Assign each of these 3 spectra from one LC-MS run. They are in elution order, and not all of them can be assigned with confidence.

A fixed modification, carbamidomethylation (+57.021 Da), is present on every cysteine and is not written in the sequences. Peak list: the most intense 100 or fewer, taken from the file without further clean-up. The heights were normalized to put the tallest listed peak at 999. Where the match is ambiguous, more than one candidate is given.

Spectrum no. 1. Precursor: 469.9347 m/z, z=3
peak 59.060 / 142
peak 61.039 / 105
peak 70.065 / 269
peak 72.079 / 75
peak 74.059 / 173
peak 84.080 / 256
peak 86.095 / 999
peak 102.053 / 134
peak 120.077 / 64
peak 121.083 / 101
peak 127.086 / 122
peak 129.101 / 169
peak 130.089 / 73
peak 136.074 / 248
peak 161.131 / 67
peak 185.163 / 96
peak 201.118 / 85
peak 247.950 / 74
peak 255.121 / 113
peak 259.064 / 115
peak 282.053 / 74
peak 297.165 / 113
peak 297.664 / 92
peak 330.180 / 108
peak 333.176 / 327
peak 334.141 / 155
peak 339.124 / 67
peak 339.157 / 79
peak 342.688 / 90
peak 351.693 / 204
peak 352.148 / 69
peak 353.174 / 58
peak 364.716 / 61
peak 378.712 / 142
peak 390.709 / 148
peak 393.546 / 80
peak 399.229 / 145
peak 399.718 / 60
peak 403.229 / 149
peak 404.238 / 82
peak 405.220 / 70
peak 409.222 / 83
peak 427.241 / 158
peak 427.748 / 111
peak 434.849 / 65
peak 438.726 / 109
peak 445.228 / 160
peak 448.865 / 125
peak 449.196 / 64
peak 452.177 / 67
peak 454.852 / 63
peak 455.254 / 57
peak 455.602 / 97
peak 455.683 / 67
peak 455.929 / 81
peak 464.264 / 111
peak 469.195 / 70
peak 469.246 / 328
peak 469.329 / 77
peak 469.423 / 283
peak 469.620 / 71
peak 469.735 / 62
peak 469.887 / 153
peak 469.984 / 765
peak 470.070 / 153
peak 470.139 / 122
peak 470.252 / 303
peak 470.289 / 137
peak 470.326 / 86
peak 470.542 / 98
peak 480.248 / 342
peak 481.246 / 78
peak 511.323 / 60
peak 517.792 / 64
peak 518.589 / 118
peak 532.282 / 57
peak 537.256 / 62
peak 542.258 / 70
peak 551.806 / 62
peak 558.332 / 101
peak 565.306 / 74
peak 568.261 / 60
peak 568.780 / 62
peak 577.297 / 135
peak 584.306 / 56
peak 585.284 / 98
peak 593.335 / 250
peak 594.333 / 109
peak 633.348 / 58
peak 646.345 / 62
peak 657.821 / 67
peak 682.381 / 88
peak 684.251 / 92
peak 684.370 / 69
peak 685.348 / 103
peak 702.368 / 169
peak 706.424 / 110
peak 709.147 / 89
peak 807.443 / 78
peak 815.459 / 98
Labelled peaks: L/I immonium = 86.095; y4 = 480.248; y3 = 333.176; K-NH3 immonium = 84.080; y5 = 593.335; b6 2+ = 351.693; y1 2+ = 74.059; y1-H2O = 129.101; b6 = 702.368; internal FGE = 334.141; b7-H2O 2+ = 399.229; y5 2+ = 297.165; parent-NH3 3+ = 464.264; y6 = 706.424; y5 isotope = 594.333; b6-NH3 = 685.348; b7 = 815.459; b6-H2O 2+ = 342.688; y7 2+ = 404.238; V immonium = 72.079; b6-H2O = 684.370; y11-NH3 2+ = 646.345; b7-NH3 2+ = 399.718; b5-NH3 = 584.306
Candidates, best first:
1) VKDSK[Carbamyl]TLLFGEK [tentative]
2) [Carbamyl]-VKDSKTLLFGEK [doubtful]
3) VK[Carbamyl]DSKTLLFGEK [doubtful]

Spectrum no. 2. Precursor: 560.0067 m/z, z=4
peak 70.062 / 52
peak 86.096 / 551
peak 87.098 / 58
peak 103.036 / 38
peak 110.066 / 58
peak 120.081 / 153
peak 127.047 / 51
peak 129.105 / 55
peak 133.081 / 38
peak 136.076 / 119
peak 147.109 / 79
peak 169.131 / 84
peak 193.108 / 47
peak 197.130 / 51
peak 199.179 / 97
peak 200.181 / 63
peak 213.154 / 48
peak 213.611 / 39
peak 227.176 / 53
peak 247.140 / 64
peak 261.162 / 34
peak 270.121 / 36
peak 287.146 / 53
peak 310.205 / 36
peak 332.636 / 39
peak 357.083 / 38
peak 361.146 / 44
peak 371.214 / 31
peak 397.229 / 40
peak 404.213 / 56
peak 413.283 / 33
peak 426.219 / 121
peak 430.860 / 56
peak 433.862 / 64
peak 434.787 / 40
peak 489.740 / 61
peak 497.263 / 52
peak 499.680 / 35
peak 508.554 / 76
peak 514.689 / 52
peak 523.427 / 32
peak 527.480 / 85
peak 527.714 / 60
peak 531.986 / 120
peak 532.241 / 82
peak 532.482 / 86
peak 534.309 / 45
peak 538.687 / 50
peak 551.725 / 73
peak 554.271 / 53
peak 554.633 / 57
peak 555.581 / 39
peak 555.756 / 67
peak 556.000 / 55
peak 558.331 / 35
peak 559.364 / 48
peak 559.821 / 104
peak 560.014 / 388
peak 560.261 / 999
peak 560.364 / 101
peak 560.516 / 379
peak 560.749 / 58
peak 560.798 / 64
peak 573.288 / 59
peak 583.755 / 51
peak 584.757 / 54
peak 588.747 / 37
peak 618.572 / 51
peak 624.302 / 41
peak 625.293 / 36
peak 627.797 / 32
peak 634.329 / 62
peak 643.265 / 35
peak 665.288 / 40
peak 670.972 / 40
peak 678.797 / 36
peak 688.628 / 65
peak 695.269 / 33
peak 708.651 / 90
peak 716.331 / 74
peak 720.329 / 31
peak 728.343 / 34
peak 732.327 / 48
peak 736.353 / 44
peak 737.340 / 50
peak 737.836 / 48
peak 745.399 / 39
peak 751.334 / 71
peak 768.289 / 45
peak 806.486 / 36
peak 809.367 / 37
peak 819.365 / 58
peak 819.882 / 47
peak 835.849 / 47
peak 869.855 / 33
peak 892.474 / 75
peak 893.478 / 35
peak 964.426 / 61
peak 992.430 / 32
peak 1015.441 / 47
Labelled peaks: none
Candidates, best first: no reliable match

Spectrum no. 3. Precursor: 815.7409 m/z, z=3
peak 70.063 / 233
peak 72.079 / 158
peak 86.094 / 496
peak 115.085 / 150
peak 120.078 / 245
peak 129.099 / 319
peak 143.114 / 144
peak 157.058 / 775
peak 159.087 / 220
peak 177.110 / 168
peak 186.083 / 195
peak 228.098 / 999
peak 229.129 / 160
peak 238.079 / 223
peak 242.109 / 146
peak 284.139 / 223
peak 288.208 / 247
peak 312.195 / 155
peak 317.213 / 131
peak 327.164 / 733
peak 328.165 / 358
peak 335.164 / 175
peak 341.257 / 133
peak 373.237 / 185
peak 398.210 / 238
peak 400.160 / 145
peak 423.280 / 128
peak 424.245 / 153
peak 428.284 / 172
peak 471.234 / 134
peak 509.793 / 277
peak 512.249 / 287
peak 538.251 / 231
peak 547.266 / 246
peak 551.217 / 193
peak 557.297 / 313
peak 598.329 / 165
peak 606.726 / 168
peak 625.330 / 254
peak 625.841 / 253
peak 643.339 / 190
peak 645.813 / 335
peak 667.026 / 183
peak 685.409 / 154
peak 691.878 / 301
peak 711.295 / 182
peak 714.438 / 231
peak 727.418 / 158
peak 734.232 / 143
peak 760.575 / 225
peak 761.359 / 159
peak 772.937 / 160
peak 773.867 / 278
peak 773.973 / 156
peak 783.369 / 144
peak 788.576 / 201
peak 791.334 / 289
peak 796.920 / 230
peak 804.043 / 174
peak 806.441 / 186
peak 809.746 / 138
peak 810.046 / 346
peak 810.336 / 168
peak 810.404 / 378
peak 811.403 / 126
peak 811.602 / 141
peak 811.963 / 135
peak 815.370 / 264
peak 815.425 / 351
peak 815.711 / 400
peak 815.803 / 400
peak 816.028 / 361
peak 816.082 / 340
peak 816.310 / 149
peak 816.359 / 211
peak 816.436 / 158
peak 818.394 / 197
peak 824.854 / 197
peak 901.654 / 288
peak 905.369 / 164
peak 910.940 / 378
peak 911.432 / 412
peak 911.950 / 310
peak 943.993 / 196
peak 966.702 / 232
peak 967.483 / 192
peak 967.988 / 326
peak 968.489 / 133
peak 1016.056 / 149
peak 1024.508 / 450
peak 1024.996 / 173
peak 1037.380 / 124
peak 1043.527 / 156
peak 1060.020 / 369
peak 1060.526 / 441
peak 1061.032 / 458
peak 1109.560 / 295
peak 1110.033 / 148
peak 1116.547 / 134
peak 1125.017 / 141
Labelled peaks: b2 = 228.098; b1 = 157.058; b3 = 327.164; L/I immonium = 86.094; y18 2+ 2nd isotope = 1061.032; y17 2+ = 1024.508; y18 2+ isotope = 1060.526; y15 2+ = 910.940; y18 2+ = 1060.020; b3 isotope = 328.165; parent-NH3 3+ = 810.046; y16 2+ isotope = 967.988; y5 = 557.297; y19 2+ = 1109.560; b5 = 512.249; b6 = 625.330; y9 2+ = 547.266; F immonium = 120.078; b4 = 398.210; P immonium = 70.063; y9-H2O 2+ = 538.251; y16 2+ = 967.483; y13 2+ = 761.359; V immonium = 72.079; internal HFD = 400.160; parent-H2O 3+ = 809.746; y16 2+ 2nd isotope = 968.489
Candidates, best first:
1) [Formyl]-QAVANLWIEVEAHHFDPNAQK [fairly confident]

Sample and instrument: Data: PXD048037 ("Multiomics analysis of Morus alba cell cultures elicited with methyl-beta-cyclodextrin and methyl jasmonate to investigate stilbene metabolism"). The sample analysed here came from Morus alba. The sample: material: suspension culture cells; extract: total protein, phenol extraction, tryptic digest; time: 72 h. Digestion enzyme: trypsin. Fragment spectra were generated by CID and measured on 6550 iFunnel Q-TOF LC/MS.